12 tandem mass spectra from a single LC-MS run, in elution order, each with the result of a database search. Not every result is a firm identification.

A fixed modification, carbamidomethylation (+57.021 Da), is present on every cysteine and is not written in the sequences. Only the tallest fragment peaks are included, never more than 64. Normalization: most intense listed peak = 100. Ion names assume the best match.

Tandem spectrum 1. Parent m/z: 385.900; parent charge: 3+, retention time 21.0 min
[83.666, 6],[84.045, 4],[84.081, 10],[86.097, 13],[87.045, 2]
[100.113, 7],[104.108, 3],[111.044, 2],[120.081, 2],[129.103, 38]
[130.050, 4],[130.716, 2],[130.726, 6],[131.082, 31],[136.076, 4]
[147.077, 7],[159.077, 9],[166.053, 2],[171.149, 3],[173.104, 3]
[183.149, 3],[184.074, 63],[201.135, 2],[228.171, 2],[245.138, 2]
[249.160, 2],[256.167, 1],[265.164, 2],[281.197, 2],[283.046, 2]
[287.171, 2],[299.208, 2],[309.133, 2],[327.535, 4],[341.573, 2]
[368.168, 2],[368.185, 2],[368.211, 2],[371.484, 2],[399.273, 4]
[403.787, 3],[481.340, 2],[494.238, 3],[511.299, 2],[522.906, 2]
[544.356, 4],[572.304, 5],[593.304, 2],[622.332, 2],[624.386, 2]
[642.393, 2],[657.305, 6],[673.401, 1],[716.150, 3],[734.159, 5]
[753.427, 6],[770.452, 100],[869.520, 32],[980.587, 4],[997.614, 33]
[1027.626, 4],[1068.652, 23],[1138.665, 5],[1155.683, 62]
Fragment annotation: 147.077 [y1], 544.356 [y4], 673.401 [y5], 770.452 [y6], 869.520 [y7], 997.614 [y8], 1068.652 [y9], 159.077 [b2], 287.171 [b3], 130.050 [y1-17], 753.427 [y6-17], 980.587 [y8-17], 131.082 [a2], 1155.683 [precursor], 228.171 [int. KV], 299.208 [int. AKV], 511.299 [int. PERK], 624.386 [int. PERKL], 84.045 [immonium E-18], 84.081 [immonium K-17], 86.097 [immonium L/I]
Candidate peptides:
1. SAKVPERKLQ [0.99]

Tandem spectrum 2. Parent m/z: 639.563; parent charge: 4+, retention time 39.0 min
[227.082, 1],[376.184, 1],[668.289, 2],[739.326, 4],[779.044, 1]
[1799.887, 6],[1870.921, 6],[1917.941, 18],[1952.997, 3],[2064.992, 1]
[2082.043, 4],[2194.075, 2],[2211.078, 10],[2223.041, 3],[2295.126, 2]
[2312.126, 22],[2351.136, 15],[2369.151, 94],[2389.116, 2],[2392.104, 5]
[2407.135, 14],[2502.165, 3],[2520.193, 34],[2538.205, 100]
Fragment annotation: 376.184 [y3], 668.289 [y5], 739.326 [y6], 1952.997 [y16], 2082.043 [y17], 2211.078 [y18], 2312.126 [y19], 2369.151 [y20], 2351.136 [y20-18], 1799.887 [b15-17], 1870.921 [b16-17], 2392.104 [b20-17]
Candidate peptides:
1. WGTEEFERSKRKNPAAYENDK [0.90]

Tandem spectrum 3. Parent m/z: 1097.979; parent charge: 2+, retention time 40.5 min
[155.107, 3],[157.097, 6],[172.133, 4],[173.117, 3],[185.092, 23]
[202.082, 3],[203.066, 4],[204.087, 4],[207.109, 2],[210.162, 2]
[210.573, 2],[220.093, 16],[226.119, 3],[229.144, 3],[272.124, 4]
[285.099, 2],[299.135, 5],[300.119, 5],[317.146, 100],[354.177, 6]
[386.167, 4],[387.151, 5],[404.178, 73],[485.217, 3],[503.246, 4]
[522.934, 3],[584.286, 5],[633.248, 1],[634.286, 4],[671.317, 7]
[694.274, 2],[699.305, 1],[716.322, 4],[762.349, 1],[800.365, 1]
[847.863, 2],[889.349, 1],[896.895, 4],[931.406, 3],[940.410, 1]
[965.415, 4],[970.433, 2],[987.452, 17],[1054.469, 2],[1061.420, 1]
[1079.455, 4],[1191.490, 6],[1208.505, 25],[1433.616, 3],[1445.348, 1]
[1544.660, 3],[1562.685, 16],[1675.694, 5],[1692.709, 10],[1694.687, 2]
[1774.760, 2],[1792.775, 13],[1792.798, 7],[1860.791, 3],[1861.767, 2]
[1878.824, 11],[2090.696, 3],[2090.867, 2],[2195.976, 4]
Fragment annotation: 220.093 [y2], 317.146 [y3], 404.178 [y4], 503.246 [y5], 634.286 [y6], 762.349 [y7], 987.452 [y9], 965.415 [b9], 1079.455 [b10], 1208.505 [b11], 1433.616 [b13], 1692.709 [b15], 1878.824 [b17], 202.082 [y2-18], 203.066 [y2-17], 299.135 [y3-18], 300.119 [y3-17], 386.167 [y4-18], 387.151 [y4-17], 970.433 [y9-17], 633.248 [b6-18], 1191.490 [b11-17], 1544.660 [b14-17], 1675.694 [b15-17], 1774.760 [b16-17], 1860.791 [b17-18], 931.406 [b17-17^2+], 157.097 [int. SP-28], 185.092 [int. SP], 226.119 [int. PQ], 272.124 [int. SPS], 354.177 [int. PQQ], 485.217 [int. PQQM], 584.286 [int. PQQMV], 671.317 [int. PQQMVS]
Candidate peptides:
1. FSEEGTGKENEPQQMVSPSN [0.90]

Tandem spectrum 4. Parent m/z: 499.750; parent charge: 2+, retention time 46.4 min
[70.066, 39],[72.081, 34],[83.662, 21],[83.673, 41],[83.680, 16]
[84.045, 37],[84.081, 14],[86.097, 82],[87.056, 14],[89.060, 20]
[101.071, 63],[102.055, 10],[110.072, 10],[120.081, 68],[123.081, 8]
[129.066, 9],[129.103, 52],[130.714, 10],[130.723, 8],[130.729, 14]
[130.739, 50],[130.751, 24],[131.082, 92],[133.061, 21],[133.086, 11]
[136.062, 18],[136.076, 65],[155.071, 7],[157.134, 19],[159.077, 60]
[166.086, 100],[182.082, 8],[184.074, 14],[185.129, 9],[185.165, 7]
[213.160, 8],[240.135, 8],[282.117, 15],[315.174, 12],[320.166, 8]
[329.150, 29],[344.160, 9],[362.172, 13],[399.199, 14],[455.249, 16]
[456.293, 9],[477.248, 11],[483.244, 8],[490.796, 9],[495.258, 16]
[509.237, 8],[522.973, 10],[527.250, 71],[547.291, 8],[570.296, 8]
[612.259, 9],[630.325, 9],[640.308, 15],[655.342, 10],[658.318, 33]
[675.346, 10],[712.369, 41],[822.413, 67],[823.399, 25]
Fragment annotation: 166.086 [y1], 329.150 [y2], 527.250 [y4], 655.342 [y5], 712.369 [y6], 159.077 [b2], 344.160 [b4], 509.237 [y4-18], 822.413 [y7-18], 823.399 [y7-17], 131.082 [a2], 362.172 [int. PTY], 70.066 [immonium P], 84.045 [immonium Q-17], 84.081 [immonium K-17], 101.071 [immonium Q], 120.081 [immonium F], 136.076 [immonium Y]
Candidate peptides:
1. SAQGKPTYF [0.99]

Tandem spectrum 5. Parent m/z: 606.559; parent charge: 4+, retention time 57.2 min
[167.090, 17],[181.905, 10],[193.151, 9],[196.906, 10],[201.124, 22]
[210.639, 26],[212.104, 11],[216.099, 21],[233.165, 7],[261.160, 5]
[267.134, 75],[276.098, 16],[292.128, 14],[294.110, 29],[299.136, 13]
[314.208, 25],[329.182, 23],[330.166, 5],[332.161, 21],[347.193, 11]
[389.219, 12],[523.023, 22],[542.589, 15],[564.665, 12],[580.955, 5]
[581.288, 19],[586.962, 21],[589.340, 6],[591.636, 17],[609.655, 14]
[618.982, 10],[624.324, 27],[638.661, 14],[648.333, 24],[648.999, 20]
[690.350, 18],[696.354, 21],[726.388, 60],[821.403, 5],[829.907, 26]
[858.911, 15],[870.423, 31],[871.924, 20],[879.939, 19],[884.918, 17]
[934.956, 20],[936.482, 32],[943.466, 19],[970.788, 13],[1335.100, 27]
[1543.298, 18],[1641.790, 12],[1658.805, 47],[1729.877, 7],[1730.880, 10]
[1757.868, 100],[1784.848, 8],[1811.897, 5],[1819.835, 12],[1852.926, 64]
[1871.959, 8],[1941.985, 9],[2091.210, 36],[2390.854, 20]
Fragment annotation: 267.134 [y2], 726.388 [b6], 1658.805 [b14], 829.907 [b14^2+], 1757.868 [b15], 624.324 [b16^3+], 1941.985 [b17], 648.333 [y7-18], 1641.790 [b14-17], 1729.877 [a15], 216.099 [int. ASG], 329.182 [int. LASG], 1730.880 [a15 iso1]
Candidate peptides:
1. QKRTPDFHDKYGNAVLASGATF [0.90]

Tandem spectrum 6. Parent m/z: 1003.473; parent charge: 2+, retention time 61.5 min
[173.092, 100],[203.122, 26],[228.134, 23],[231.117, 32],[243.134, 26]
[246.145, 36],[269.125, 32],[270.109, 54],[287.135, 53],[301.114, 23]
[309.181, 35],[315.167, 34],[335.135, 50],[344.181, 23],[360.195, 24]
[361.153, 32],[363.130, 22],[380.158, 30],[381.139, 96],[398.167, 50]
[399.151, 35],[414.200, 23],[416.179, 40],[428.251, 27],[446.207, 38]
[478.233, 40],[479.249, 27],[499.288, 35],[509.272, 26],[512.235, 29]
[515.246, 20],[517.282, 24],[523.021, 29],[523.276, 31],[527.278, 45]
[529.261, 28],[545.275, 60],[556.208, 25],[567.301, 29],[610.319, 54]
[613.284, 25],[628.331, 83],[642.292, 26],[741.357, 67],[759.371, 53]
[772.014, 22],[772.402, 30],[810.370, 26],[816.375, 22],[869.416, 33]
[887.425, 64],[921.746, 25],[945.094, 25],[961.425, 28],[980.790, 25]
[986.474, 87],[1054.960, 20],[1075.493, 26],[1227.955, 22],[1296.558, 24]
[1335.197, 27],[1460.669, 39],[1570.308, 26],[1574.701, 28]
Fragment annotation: 173.092 [y2], 287.135 [y3], 416.179 [y4], 529.261 [y5], 231.117 [b2], 446.207 [b5], 545.275 [b6], 772.402 [b8], 269.125 [y3-18], 270.109 [y3-17], 398.167 [y4-18], 399.151 [y4-17], 512.235 [y5-17], 613.284 [y6-17], 1460.669 [b15-17], 203.122 [a2], 517.282 [a6], 228.134 [int. AGV], 301.114 [int. ENG], 315.167 [int. LNS], 344.181 [int. TIE], 414.200 [int. IENG]
Candidate peptides:
1. MVSAGVLNSSEETATIENGP [0.90]

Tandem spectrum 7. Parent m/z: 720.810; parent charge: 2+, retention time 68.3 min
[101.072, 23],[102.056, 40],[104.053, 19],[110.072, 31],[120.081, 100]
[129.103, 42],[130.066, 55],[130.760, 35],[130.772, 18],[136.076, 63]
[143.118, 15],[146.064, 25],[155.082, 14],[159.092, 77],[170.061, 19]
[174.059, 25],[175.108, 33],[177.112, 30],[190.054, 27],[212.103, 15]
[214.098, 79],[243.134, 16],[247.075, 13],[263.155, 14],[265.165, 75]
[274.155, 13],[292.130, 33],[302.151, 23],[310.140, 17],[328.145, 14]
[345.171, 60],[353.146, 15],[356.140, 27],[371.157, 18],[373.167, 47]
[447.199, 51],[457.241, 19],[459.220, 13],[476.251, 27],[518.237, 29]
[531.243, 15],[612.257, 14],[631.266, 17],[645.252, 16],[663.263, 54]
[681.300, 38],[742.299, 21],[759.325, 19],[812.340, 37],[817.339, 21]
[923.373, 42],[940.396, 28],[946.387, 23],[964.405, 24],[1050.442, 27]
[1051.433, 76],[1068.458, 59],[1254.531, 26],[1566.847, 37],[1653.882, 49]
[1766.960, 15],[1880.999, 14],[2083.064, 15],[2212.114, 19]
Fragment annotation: 310.140 [y2], 447.199 [y3], 518.237 [y4], 681.300 [y5], 812.340 [y6], 940.396 [y7], 1068.458 [y8], 1254.531 [y9], 373.167 [b2], 292.130 [y2-18], 1051.433 [y8-17], 612.257 [b4-17], 345.171 [a2], 101.072 [immonium Q], 104.053 [immonium M], 110.072 [immonium H], 136.076 [immonium Y], 159.092 [immonium W]
Candidate peptides:
1. WWQQMYAHQY [0.99]

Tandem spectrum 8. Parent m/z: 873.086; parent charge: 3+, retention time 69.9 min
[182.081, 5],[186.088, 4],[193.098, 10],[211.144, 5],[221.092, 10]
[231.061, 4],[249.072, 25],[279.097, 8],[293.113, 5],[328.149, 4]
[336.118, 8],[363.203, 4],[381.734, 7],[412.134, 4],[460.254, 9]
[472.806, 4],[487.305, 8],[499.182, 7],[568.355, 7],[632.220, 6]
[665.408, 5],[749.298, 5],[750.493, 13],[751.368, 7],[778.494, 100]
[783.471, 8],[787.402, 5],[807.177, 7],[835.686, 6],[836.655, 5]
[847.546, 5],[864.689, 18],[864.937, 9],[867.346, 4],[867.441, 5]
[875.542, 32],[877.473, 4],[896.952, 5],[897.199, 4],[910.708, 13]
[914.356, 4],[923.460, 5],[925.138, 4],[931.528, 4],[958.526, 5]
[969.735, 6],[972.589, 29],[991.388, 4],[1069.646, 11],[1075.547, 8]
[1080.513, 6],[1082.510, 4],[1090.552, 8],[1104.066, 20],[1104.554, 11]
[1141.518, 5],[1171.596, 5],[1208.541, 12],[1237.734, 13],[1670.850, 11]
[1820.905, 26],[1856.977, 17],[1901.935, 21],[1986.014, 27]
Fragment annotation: 249.072 [y2], 412.134 [y3], 632.220 [y5], 568.355 [b5], 665.408 [b6], 778.494 [b7], 875.542 [b8], 972.589 [b9], 1069.646 [b10], 1237.734 [b12], 1856.977 [b17], 1986.014 [b18], 231.061 [y2-18], 750.493 [a7], 847.546 [a8], 193.098 [int. YG-28], 211.144 [int. IP], 221.092 [int. YG], 279.097 [int. YD], 293.113 [int. YE], 328.149 [int. PET], 336.118 [int. GYD], 363.203 [int. PPPA], 460.254 [int. PPPPA], 499.182 [int. YGYD], 749.298 [int. PETYEE]
Candidate peptides:
1. GIQRIPLPPPPAPETYEEYGYDD [0.99]

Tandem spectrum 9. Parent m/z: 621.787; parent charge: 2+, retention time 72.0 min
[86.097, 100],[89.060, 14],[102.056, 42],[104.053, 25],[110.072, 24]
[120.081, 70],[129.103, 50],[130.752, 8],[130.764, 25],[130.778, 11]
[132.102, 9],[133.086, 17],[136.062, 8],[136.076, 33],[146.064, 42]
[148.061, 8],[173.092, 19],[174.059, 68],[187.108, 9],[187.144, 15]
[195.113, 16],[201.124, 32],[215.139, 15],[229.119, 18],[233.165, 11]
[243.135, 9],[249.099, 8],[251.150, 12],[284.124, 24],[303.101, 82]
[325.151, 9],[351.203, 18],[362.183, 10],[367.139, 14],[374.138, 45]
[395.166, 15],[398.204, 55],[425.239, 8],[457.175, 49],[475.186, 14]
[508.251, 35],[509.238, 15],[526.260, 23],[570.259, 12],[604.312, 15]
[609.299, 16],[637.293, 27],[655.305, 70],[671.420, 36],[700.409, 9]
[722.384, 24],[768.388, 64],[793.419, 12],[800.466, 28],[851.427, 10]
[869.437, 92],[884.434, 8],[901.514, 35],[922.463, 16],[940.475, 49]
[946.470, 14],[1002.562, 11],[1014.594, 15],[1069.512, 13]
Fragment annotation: 148.061 [y1], 398.204 [y3], 526.260 [y4], 655.305 [y5], 768.388 [y6], 869.437 [y7], 940.475 [y8], 1069.512 [y9], 174.059 [b1], 303.101 [b2], 374.138 [b3], 475.186 [b4], 243.135 [y2-18], 508.251 [y4-18], 509.238 [y4-17], 637.293 [y5-18], 851.427 [y7-18], 922.463 [y8-18], 457.175 [b4-18], 570.259 [b5-18], 146.064 [a1], 173.092 [int. AT], 187.144 [int. TL-28], 215.139 [int. TL], 251.150 [int. HL], 395.166 [int. EQH], 86.097 [immonium L/I], 102.056 [immonium E], 104.053 [immonium M], 110.072 [immonium H]
Candidate peptides:
1. [Acetyl]-MEATLEQHLE [0.99]

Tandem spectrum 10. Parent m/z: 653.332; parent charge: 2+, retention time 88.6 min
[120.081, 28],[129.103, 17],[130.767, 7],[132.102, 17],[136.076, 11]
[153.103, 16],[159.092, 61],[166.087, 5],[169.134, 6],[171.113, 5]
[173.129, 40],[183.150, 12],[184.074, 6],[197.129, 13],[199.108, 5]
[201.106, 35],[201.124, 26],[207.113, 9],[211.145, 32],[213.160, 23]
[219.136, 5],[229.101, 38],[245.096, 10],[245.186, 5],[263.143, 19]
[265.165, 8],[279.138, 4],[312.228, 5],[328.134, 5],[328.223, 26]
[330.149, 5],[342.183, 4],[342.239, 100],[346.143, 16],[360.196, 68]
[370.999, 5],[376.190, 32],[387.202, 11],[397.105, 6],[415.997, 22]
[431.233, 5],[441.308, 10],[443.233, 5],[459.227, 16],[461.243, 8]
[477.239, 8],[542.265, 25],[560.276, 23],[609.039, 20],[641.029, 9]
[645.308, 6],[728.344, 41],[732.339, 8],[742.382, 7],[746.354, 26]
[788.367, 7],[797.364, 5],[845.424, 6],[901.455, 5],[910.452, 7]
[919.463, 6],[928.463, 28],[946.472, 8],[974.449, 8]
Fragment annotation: 132.102 [y1], 263.143 [y2], 360.196 [y3], 461.243 [y4], 919.463 [y8], 201.124 [b2], 387.202 [b3], 732.339 [b6], 845.424 [b7], 946.472 [b8], 342.183 [y3-18], 443.233 [y4-18], 901.455 [y8-18], 928.463 [b8-18], 173.129 [a2], 328.134 [int. PTM[Oxidation]-18], 330.149 [int. TPM], 346.143 [int. PTM[Oxidation]], 459.227 [int. PTM[Oxidation]I], 560.276 [int. PTM[Oxidation]IT], 159.092 [immonium W]
Candidate peptides:
1. TVWPTM[Oxidation]ITPML [0.99]

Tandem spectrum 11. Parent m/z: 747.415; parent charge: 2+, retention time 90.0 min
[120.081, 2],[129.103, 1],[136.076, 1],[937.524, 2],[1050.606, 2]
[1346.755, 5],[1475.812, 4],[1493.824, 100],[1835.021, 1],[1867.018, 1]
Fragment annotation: 1346.755 [y12-18], 937.524 [b8-17], 1050.606 [b9-17], 1493.824 [precursor], 120.081 [immonium F]
Candidate peptides:
1. [Acetyl]-SRNLRTALIFGGF [0.60]

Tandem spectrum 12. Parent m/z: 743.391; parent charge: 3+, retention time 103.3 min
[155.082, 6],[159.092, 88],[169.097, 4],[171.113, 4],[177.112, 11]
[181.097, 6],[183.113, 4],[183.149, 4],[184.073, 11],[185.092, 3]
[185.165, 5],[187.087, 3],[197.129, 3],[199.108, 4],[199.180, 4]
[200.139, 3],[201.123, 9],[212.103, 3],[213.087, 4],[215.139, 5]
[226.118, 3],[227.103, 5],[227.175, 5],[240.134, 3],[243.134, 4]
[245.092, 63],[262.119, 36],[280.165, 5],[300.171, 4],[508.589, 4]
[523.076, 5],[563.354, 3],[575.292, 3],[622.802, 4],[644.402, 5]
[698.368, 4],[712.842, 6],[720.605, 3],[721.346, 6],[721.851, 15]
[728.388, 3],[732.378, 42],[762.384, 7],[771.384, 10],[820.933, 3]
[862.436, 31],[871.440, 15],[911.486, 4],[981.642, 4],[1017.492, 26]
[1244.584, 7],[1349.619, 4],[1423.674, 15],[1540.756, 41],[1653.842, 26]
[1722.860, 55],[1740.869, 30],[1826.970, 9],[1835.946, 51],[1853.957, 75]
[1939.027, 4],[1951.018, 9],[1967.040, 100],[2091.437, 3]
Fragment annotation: 262.119 [y2], 732.378 [b7], 1017.492 [b10], 721.346 [b14^2+], 1540.756 [b15], 1653.842 [b16], 1740.869 [b17], 1853.957 [b18], 1967.040 [b19], 187.087 [b2-18], 300.171 [b6-18^2+], 1423.674 [b14-18], 1722.860 [b17-18], 1835.946 [b18-18], 155.082 [int. PG], 171.113 [int. PT-28], 181.097 [int. PT-18], 183.113 [int. TV-18], 185.092 [int. DP-28], 199.108 [int. PT], 199.180 [int. LL-28], 201.123 [int. TV], 213.087 [int. DP], 227.103 [int. PE], 227.175 [int. LL], 159.092 [immonium W]
Candidate peptides:
1. GFKRGADPGMPEPTVLSLLWG [0.90]

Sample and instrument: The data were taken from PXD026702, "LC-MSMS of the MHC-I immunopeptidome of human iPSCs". The specimen is from Homo sapiens. The study profiles MHC class I-presented peptides of human induced pluripotent stem cells to find pluripotency-associated peptides that could serve as shared tumor-specific antigens. Three iPSC lines were analysed either untreated or after interferon gamma treatment to raise MHC-I levels, each in two technical injections. Enzyme field: none; sample not digested. Run on Q Exactive HF.